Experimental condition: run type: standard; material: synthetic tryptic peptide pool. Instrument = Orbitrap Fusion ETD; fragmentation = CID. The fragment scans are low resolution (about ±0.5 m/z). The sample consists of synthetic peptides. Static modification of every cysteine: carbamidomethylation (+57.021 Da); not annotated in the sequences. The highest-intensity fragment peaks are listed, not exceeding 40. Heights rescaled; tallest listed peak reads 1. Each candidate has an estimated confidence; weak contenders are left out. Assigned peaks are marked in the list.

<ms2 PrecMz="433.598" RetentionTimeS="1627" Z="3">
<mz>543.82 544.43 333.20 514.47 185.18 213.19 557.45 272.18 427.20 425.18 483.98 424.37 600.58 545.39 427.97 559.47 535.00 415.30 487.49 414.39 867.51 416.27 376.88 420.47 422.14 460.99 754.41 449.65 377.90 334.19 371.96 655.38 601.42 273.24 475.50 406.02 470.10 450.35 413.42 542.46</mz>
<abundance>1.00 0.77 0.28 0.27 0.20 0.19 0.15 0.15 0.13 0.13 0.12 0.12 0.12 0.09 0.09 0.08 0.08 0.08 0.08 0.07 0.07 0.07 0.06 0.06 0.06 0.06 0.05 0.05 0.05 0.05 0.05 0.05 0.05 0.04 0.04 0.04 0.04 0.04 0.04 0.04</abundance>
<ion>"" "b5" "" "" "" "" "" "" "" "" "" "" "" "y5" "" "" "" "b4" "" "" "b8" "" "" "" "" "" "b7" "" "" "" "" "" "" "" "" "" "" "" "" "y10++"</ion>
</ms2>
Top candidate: SKAKELPLSAVR
Probability: 0.80
Also possible: something unlisted - 0.20